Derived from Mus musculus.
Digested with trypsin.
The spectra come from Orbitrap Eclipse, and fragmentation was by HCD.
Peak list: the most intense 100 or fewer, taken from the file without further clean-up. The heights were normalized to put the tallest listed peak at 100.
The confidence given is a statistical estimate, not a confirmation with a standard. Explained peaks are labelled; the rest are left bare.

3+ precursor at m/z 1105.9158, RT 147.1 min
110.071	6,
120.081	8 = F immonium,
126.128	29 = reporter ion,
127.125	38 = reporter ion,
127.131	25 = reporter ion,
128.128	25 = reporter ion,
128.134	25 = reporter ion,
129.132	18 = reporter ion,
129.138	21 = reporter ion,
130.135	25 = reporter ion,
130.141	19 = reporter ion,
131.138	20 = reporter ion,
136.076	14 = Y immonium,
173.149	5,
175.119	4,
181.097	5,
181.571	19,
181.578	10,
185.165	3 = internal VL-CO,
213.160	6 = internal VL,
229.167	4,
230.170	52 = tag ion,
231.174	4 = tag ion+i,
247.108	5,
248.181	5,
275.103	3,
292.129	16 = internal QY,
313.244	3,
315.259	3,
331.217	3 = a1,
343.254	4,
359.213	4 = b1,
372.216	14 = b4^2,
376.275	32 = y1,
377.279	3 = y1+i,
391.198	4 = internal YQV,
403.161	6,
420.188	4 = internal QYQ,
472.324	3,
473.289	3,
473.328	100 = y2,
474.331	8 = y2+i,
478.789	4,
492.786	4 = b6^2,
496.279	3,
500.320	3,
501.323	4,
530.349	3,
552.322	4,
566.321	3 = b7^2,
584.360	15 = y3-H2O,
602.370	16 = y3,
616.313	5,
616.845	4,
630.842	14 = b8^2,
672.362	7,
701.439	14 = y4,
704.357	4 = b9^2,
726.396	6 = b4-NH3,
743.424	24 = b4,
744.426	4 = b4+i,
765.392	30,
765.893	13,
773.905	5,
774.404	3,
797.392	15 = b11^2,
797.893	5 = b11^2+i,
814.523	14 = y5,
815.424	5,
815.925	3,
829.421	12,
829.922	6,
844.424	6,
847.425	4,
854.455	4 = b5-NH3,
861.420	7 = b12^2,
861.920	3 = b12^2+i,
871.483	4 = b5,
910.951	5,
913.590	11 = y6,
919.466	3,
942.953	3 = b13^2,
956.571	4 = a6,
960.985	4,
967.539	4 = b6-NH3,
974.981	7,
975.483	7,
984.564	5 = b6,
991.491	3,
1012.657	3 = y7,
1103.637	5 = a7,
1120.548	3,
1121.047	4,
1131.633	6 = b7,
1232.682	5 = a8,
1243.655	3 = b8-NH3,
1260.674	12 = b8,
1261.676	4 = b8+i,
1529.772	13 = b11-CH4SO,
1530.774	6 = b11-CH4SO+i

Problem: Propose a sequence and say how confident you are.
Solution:
#1 (tmt)-ERLDQLFEM(ox)ADQYQYQVVLVEPK(tmt) (confident)

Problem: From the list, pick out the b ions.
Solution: b1, b4, b5, b6, b7, b8, b9, b11, b12 and b13.

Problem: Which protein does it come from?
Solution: 2',3'-cyclic-nucleotide 3'-phosphodiesterase (Cnp, P16330), residues 128 to 150.

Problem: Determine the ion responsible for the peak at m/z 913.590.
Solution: What appears at m/z 913.590 is y6, namely the last 6 residues (VLVEPK), charge 1+.

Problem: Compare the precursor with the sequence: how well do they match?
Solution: The m/z calculates to 1105.9160, so the error is -0.2 ppm.